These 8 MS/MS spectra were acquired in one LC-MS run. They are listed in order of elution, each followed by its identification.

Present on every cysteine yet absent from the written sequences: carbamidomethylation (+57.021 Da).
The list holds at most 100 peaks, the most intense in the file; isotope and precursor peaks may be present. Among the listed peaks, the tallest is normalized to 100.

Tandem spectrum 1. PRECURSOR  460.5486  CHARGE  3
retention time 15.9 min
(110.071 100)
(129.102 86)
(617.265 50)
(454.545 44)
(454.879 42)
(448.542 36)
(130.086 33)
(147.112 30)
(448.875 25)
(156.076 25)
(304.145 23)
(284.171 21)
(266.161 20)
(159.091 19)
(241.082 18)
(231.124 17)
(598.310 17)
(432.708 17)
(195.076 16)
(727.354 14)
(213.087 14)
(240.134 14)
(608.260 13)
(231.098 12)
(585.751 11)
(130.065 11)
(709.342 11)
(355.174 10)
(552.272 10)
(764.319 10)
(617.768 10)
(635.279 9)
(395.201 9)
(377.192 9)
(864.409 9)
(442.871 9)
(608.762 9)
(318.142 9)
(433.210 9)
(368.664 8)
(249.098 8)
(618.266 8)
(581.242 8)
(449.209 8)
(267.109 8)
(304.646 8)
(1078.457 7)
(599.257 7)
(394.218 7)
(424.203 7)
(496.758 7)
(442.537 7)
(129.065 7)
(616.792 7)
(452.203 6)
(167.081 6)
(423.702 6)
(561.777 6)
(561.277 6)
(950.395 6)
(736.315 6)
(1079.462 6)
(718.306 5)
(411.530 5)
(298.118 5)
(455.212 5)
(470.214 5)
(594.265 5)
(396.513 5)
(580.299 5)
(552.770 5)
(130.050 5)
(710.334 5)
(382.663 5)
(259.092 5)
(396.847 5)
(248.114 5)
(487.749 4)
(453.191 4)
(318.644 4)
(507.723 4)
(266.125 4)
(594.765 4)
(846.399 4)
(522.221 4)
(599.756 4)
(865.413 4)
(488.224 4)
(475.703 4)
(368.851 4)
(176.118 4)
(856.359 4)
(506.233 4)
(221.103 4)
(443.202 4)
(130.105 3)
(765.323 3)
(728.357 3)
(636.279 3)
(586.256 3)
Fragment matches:
- H immonium, 110.071
- y1-H2O, 129.102
- y1-NH3, 130.086
- y1, 147.112
- W immonium, 159.091
- a2, 231.098
- b2-H2O, 241.082
- int HE-H2O, 249.098
- b2, 259.092
- int QH, 266.125
- y2-H2O, 266.161
- int HE, 267.109
- y2, 284.171
- b5-H2O^2, 318.142
- b5-H2O^2 M+1, 318.644
- y5-H2O^2, 355.174
- b6-H2O^2, 382.663
- y3-H2O, 394.218
- y3-NH3, 395.201
- y6-H2O^2, 423.702
- y6^2, 432.708
- y6^2 M+1, 433.210
- int WQH, 452.203
- int HEW, 453.191
- prec-H2O^3, 454.545
- prec-H2O^3 M+1, 454.879
- prec-H2O^3 M+2, 455.212
- b7-H2O^2, 475.703
- y7-H2O^2, 487.749
- y7^2, 496.758
- y8-H2O^2, 552.272
- y8-H2O^2 M+1, 552.770
- y8^2, 561.277
- y8^2 M+1, 561.777
- y4-H2O, 580.299
- int HEWQ, 581.242
- y4, 598.310
- b9-H2O^2, 608.260
- b9-H2O^2 M+1, 608.762
- y9-H2O^2, 616.792
- b9^2, 617.265
- b9^2 M+1, 617.768
- b9^2 M+2, 618.266
- b5-H2O, 635.279
- b5-H2O M+1, 636.279
- y5-H2O, 709.342
- y5, 727.354
- y5 M+1, 728.357
- b6-H2O, 764.319
- b6-H2O M+1, 765.323
- y6-H2O, 846.399
- y6, 864.409
- y6 M+1, 865.413
- b7-H2O, 950.395
- b8-H2O, 1078.457
- b8-H2O M+1, 1079.462
Proposed peptides:
1. EEEKHEWQHK (99%)
PTMs: none
Calculated mass: 1378.6266 Da
Mass error: -1.9 ppm
Intensity explained: 68%
Order taken from the database: W7-Q8

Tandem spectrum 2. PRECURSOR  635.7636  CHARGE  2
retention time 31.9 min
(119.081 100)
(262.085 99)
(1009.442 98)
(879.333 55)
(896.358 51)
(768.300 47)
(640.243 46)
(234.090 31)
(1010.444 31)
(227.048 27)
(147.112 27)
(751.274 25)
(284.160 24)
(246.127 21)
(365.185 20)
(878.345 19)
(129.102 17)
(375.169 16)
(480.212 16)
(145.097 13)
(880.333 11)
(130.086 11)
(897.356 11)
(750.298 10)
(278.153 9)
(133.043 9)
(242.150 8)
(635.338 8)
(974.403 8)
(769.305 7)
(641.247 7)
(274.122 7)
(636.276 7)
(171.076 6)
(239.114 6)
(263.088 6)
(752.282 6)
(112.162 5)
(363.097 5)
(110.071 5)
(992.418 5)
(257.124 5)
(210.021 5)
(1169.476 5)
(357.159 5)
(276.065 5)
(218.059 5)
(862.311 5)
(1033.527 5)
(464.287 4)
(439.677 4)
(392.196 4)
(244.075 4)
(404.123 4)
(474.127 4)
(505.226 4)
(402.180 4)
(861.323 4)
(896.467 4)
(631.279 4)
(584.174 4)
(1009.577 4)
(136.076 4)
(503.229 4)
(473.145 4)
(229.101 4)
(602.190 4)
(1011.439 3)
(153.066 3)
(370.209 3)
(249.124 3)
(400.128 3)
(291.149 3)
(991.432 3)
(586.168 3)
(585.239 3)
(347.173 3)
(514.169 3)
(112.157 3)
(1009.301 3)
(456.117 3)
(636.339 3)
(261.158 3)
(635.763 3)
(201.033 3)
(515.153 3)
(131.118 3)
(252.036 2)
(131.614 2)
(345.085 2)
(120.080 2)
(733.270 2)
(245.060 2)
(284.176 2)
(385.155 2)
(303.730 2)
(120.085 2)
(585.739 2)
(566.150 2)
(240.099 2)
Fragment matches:
- y1-H2O, 129.102
- y1-NH3, 130.086
- C(cam) immonium, 133.043
- y1, 147.112
- a2, 234.090
- int LQ, 242.150
- b2-H2O, 244.075
- int CL-CO, 246.127
- int QQ, 257.124
- b2, 262.085
- b2 M+1, 263.088
- int CL, 274.122
- int CD, 276.065
- y2, 278.153
- int CDS-H2O, 345.085
- a3, 347.173
- b3-H2O, 357.159
- int CDS, 363.097
- y3, 365.185
- int LQQ, 370.209
- b3, 375.169
- int CLQ, 402.180
- int QCD, 404.123
- y7-H2O^2, 439.677
- y4, 480.212
- b4, 503.229
- y8^2, 505.226
- y9^2, 585.239
- y9^2 M+1, 585.739
- prec^2, 635.763
- y5, 640.243
- y5 M+1, 641.247
- y6-NH3, 751.274
- y6-NH3 M+1, 752.282
- y6, 768.300
- y6 M+1, 769.305
- y7-H2O, 878.345
- y7-NH3, 879.333
- y7-NH3 M+1, 880.333
- y7, 896.358
- y7 M+1, 897.356
- y8-H2O, 991.432
- y8-NH3, 992.418
- y8, 1009.442
- y8 M+1, 1010.444
- y8 M+2, 1011.439
- y9, 1169.476
Proposed peptides:
1. TCLQQCDSMK (99%)
PTMs: only the fixed ones
Calculated mass: 1269.5152 Da
Mass error: -2.0 ppm
Intensity explained: 69%
Order taken from the database: none

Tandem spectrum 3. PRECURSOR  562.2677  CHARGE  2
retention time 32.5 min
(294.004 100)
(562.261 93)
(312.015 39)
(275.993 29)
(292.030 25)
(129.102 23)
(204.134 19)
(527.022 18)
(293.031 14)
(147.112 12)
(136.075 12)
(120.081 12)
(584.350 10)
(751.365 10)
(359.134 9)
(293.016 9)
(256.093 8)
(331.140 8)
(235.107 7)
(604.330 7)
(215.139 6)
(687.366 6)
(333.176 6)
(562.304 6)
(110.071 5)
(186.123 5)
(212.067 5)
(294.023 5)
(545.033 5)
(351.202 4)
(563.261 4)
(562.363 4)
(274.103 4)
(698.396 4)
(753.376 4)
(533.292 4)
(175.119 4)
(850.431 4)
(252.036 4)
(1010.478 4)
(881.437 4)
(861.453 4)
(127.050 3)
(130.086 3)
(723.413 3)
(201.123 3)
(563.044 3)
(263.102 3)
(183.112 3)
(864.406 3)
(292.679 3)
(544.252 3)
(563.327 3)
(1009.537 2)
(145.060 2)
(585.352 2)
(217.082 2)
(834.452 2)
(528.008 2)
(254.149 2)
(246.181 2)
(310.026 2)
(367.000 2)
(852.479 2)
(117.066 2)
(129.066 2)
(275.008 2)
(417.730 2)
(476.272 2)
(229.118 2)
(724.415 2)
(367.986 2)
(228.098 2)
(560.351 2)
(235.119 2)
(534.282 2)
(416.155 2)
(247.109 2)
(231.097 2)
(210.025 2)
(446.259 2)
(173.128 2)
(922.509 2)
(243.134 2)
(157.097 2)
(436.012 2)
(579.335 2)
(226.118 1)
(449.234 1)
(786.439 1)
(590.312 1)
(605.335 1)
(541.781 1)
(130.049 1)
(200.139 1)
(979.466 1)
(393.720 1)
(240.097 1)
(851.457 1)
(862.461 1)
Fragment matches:
- a2, 117.066
- b2-H2O, 127.050
- y1-H2O, 129.102
- y1-NH3, 130.086
- b2, 145.060
- y1, 147.112
- b3-H2O, 256.093
- b3, 274.103
- y3, 333.176
- y4, 446.259
- y5, 533.292
- y6, 604.330
- y6 M+1, 605.335
- y7-CH4SO, 687.366
- y7, 751.365
- y8-CH4SO, 786.439
- y8, 850.431
- y9, 979.466
Proposed peptides:
1. GSEVM(ox)ASIGEK (85%)
PTMs: oxidation on M5
Calculated mass: 1122.5227 Da
Mass error: -1.6 ppm
Intensity explained: 15%
Protein's organism: Glycine max
Order taken from the database: G1-S2, G9-E10

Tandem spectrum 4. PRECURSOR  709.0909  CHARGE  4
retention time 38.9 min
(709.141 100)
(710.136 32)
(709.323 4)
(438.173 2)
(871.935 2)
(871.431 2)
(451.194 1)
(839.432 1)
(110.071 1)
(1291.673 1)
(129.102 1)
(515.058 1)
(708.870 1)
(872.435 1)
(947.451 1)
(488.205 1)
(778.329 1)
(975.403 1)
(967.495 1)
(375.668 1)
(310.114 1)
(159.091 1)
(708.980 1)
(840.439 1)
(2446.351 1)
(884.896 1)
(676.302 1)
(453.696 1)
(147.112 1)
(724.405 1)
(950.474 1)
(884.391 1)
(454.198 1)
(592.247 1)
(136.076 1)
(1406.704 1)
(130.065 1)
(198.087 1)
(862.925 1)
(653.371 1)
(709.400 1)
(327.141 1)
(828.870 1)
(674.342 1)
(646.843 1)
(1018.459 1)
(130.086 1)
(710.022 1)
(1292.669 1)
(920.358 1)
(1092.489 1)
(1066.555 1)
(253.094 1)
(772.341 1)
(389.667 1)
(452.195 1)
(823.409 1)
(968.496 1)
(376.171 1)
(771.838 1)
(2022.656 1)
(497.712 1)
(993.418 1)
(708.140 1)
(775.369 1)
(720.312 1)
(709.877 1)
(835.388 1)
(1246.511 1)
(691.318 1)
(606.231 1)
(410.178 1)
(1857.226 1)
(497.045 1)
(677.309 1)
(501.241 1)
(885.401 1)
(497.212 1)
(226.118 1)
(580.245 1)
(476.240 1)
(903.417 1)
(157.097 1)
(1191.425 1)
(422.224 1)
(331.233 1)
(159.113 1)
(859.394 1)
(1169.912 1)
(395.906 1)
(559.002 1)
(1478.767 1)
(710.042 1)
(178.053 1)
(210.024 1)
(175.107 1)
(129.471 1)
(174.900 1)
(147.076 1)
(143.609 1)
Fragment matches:
- H immonium, 110.071
- y1-H2O, 129.102
- y1-NH3, 130.086
- y1, 147.112
- W immonium, 159.091
- int QP, 226.118
- int HD, 253.094
- b3, 310.114
- y3, 331.233
- b7^2, 389.667
- a4, 410.178
- b4, 438.173
- int PTHD, 451.194
- int PTHD M+1, 452.195
- b8^2, 453.696
- b8^2 M+1, 454.198
- b9-H2O^2, 488.205
- b9^2, 497.212
- b9^2 M+1, 497.712
- int WQSV, 501.241
- b6, 592.247
- y6, 653.371
- int PTHDPQ, 676.302
- int PTHDPQ M+1, 677.309
- y7, 724.405
- b14^2, 771.838
- b14^2 M+1, 772.341
- b7, 778.329
- y8, 839.432
- y8 M+1, 840.439
- y16-NH3^2, 862.925
- y16^2, 871.431
- y16^2 M+1, 871.935
- y16^2 M+2, 872.435
- b16^2, 884.391
- b16^2 M+1, 884.896
- b16^2 M+2, 885.401
- y9-NH3, 950.474
- y9, 967.495
- y9 M+1, 968.496
- b9-H2O, 975.403
- b9, 993.418
- y10, 1066.555
- b10, 1092.489
- y12, 1291.673
- y12 M+1, 1292.669
- y13, 1406.704
Proposed peptides:
1. DGHQPGWQSVPTHDPQVQDAANHAIK (99%)
PTMs: none
Calculated mass: 2832.3328 Da
Mass error: +0.6 ppm
Intensity explained: 17%
Order taken from the database: D1-H3, P5-G6, P11-H13, P15-Q16, A21-H23, A24-I25

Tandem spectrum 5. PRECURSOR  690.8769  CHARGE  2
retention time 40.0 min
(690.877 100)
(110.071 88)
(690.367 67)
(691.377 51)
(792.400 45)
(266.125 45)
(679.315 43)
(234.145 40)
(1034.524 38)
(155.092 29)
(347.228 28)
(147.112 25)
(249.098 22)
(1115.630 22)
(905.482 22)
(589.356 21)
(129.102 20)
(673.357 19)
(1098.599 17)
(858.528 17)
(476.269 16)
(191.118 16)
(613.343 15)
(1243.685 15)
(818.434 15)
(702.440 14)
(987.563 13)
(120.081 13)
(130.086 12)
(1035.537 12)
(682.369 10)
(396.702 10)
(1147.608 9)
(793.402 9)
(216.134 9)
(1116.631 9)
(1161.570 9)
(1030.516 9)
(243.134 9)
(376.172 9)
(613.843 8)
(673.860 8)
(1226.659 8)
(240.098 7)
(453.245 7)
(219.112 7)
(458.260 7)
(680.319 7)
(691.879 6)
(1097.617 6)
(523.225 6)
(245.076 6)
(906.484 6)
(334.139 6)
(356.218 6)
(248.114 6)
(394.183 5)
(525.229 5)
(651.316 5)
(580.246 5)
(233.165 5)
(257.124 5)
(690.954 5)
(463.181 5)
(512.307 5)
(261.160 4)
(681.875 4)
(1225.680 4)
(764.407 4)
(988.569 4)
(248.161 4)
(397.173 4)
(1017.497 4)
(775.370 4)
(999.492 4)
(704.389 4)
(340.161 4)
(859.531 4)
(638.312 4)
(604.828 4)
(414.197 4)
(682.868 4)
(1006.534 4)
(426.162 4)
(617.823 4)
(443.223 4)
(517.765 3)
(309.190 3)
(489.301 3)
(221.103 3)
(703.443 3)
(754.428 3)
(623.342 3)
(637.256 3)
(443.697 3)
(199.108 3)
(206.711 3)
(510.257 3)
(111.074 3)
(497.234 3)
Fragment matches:
- H immonium, 110.071
- H immonium M+1, 111.074
- y1-H2O, 129.102
- y1-NH3, 130.086
- y1, 147.112
- y2-H2O, 216.134
- y2, 234.145
- int LE, 243.134
- b2-H2O, 248.114
- b2-NH3, 249.098
- int QQ, 257.124
- b2, 266.125
- b6^2, 340.161
- y3, 347.228
- int ILE, 356.218
- b3-H2O, 376.172
- b3, 394.183
- b7^2, 396.702
- int QEGV, 414.197
- b8^2, 453.245
- y4-H2O, 458.260
- y4, 476.269
- b9^2, 517.765
- b4, 523.225
- b5, 580.246
- y5, 589.356
- y11-H2O^2, 613.343
- y11-H2O^2 M+1, 613.843
- b11^2, 617.823
- a6, 651.316
- b6, 679.315
- b6 M+1, 680.319
- prec-H2O^2, 681.875
- prec-NH3^2, 682.369
- prec-NH3^2 M+1, 682.868
- prec^2, 690.877
- prec^2 M+1, 691.377
- prec^2 M+2, 691.879
- y6, 702.440
- y6 M+1, 703.443
- a7, 764.407
- b7-NH3, 775.370
- b7, 792.400
- b7 M+1, 793.402
- y8, 858.528
- y8 M+1, 859.531
- b8, 905.482
- b8 M+1, 906.484
- y9, 987.563
- y9 M+1, 988.569
- a9, 1006.534
- b9-NH3, 1017.497
- b9, 1034.524
- y10-H2O, 1097.617
- y10-NH3, 1098.599
- y10, 1115.630
- y10 M+1, 1116.631
- b10, 1147.608
- y11-H2O, 1225.680
- y11-NH3, 1226.659
- y11, 1243.685
Proposed peptides:
1. HQQEGVILELSK (99%)
PTMs: none
Calculated mass: 1379.7409 Da
Mass error: -1.2 ppm
Intensity explained: 75%
Protein's organism: Glycine max
Order taken from the database: none

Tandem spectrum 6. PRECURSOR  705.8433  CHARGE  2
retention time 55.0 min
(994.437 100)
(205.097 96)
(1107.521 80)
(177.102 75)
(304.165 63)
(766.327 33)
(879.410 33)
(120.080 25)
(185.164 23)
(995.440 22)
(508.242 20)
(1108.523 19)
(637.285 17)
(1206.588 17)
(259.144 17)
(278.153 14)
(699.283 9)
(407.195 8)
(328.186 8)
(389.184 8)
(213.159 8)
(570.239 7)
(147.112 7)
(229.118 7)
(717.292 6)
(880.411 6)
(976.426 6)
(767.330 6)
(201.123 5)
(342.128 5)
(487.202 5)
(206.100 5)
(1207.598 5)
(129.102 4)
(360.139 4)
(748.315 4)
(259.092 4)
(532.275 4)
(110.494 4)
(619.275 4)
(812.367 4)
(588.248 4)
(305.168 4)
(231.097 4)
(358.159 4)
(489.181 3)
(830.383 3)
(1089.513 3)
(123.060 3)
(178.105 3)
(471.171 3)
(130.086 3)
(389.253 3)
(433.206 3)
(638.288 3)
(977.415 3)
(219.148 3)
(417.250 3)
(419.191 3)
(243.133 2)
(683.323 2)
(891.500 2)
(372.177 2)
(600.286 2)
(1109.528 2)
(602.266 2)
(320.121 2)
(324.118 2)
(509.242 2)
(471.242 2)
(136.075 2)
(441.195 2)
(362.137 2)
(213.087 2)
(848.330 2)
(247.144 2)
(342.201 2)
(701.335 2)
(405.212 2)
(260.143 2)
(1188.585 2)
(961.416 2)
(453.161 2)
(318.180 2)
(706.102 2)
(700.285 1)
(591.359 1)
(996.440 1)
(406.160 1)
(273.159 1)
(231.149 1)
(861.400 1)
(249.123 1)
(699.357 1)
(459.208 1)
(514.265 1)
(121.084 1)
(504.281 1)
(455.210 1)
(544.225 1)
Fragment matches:
- F immonium, 120.080
- F immonium M+1, 121.084
- y1-H2O, 129.102
- y1-NH3, 130.086
- y1, 147.112
- a2, 177.102
- a2 M+1, 178.105
- int VI-CO, 185.164
- int ID-CO, 201.123
- b2, 205.097
- b2 M+1, 206.100
- int ET-H2O, 213.087
- int VI, 213.159
- int FV-CO, 219.148
- int ID, 229.118
- int ET, 231.097
- int IE, 243.133
- int FV, 247.144
- int EE, 259.092
- y2-H2O, 260.143
- y2, 278.153
- b3, 304.165
- b3 M+1, 305.168
- int VID, 328.186
- int EET-H2O, 342.128
- int IDI, 342.201
- int DIE, 358.159
- int EET, 360.139
- int TEM, 362.137
- int IEE, 372.177
- y3-H2O, 389.184
- a4, 389.253
- y3, 407.195
- b4, 417.250
- int IDIE, 471.242
- int DIEE, 487.202
- int EETE, 489.181
- a5, 504.281
- y4, 508.242
- y4 M+1, 509.242
- b5-H2O, 514.265
- b5, 532.275
- y5-H2O, 619.275
- y5, 637.285
- y5 M+1, 638.288
- y6-H2O, 748.315
- y6, 766.327
- y6 M+1, 767.330
- y7-H2O, 861.400
- y7, 879.410
- y7 M+1, 880.411
- y8-H2O, 976.426
- y8-NH3, 977.415
- y8, 994.437
- y8 M+1, 995.440
- y8 M+2, 996.440
- y9-H2O, 1089.513
- y9, 1107.521
- y9 M+1, 1108.523
- y9 M+2, 1109.528
- y10-H2O, 1188.585
- y10, 1206.588
- y10 M+1, 1207.598
Proposed peptides:
1. GFVIDIEETEMK (99%)
PTMs: none
Calculated mass: 1409.6748 Da
Mass error: -2.0 ppm
Intensity explained: 88%
Protein's organism: Glycine max
Order taken from the database: G1-F2

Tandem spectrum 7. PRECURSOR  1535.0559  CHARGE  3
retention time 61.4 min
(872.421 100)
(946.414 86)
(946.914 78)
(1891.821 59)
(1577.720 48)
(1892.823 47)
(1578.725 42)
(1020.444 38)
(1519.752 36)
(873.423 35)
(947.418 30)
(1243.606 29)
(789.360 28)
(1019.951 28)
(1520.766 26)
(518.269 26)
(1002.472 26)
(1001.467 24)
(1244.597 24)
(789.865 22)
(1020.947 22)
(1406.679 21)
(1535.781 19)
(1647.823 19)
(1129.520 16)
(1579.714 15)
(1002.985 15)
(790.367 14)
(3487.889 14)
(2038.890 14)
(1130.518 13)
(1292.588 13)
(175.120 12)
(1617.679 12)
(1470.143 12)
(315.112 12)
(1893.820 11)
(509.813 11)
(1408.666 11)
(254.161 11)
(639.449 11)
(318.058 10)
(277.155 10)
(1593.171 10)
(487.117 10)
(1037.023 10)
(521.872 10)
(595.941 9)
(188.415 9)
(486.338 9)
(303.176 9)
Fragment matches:
- y1, 175.120
- b2, 254.161
- int IY, 277.155
- y2, 303.176
- int PGC, 315.112
- y4, 518.269
- y13^2, 789.360
- y13^2 M+1, 789.865
- y13^2 M+2, 790.367
- y7, 872.421
- y7 M+1, 873.423
- y16^2, 946.414
- y16^2 M+1, 946.914
- y16^2 M+2, 947.418
- b9, 1001.467
- b18^2, 1002.472
- y17^2, 1019.951
- y17^2 M+1, 1020.444
- y17^2 M+2, 1020.947
- y9, 1129.520
- y9 M+1, 1130.518
- b11, 1243.606
- y10, 1292.588
- b12, 1406.679
- y26-NH3^2, 1470.143
- b13, 1519.752
- b13 M+1, 1520.766
- y13, 1577.720
- y13 M+1, 1578.725
- b14, 1647.823
- y16, 1891.821
- y16 M+1, 1892.823
- y16 M+2, 1893.820
- y17, 2038.890
Proposed peptides:
1. RPSYTNGPQEIYIQQGNGIFGMIFPGCPSTYQEPQESQQR (90%)
PTMs: only the fixed ones
Calculated mass: 4602.1332 Da
Mass error: +2.7 ppm
Intensity explained: 83%
Protein's organism: Glycine max
Order taken from the database: R1-P2, S3-Q9, E10-I11, Q15-G18, I19-I23, P25-C27, P28-T30, Q32-E33, P34-E36, S37-Q38

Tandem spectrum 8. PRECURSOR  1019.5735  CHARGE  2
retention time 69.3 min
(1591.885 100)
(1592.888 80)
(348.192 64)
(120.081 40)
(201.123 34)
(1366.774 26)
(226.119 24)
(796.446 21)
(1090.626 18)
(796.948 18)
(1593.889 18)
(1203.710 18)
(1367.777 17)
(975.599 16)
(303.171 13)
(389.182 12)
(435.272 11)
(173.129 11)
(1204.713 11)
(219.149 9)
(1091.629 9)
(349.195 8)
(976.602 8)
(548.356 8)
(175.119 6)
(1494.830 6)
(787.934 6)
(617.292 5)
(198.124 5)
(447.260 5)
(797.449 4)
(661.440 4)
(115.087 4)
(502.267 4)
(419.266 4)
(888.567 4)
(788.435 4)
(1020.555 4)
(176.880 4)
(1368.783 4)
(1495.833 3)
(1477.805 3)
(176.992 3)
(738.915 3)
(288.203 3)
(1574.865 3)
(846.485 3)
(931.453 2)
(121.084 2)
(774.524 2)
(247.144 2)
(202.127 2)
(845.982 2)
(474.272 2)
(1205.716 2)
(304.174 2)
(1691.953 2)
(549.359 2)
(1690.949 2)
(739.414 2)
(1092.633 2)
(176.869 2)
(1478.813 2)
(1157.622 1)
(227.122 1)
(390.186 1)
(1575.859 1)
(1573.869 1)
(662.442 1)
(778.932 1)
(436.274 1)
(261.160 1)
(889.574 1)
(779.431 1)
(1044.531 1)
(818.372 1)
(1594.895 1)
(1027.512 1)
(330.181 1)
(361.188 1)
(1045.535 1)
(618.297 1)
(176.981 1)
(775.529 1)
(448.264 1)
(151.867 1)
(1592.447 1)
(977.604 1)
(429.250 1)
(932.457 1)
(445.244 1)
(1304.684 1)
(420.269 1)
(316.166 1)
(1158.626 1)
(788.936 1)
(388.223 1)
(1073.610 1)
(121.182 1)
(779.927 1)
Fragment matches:
- F immonium, 120.081
- F immonium M+1, 121.084
- a2, 173.129
- y1, 175.119
- int PQ-CO, 198.124
- b2, 201.123
- b2 M+1, 202.127
- int FV-CO, 219.149
- int PQ, 226.119
- int PQ M+1, 227.122
- int FV, 247.144
- int LF, 261.160
- y2, 288.203
- b3-H2O, 330.181
- b3, 348.192
- b3 M+1, 349.195
- int PQY, 389.182
- int PQY M+1, 390.186
- a4, 419.266
- a4 M+1, 420.269
- b4-H2O, 429.250
- y3, 435.272
- y3 M+1, 436.274
- b4, 447.260
- b4 M+1, 448.264
- int PQYL, 502.267
- y4, 548.356
- y4 M+1, 549.359
- int PQYLD, 617.292
- int PQYLD M+1, 618.297
- y5, 661.440
- y5 M+1, 662.442
- y12-H2O^2, 738.915
- y12-H2O^2 M+1, 739.414
- y6, 774.524
- y6 M+1, 775.529
- y13-NH3^2, 787.934
- y13-NH3^2 M+1, 788.435
- y13-NH3^2 M+2, 788.936
- y13^2, 796.446
- y13^2 M+1, 796.948
- y13^2 M+2, 797.449
- y14^2, 845.982
- y14^2 M+1, 846.485
- y7, 888.567
- y7 M+1, 889.574
- y8, 975.599
- y8 M+1, 976.602
- y8 M+2, 977.604
- y9, 1090.626
- y9 M+1, 1091.629
- y9 M+2, 1092.633
- y10, 1203.710
- y10 M+1, 1204.713
- y10 M+2, 1205.716
- y11, 1366.774
- y11 M+1, 1367.777
- y11 M+2, 1368.783
- y12-NH3, 1477.805
- y12-NH3 M+1, 1478.813
- y12, 1494.830
- y12 M+1, 1495.833
- y13-H2O, 1573.869
- y13-NH3, 1574.865
- y13-NH3 M+1, 1575.859
- y13, 1591.885
- y13 M+1, 1592.888
- y13 M+2, 1593.889
- y13 M+3, 1594.895
- y14, 1690.949
- y14 M+1, 1691.953
Proposed peptides:
1. SLFVPQYLDSNLIIFIR (99%)
PTMs: none
Calculated mass: 2037.1299 Da
Mass error: +1.2 ppm
Intensity explained: 93%
Order taken from the database: S1-L2

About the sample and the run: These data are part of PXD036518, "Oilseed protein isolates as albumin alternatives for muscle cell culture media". Sample details: organism: Glycine max; material: soybean protein isolate; extract: alkaline extraction, acid precipitation, soluble at pH 7.2, ultrafiltration 3 kDa. The digesting enzyme was trypsin. The spectra come from Orbitrap Exploris 480, and fragmentation was by HCD.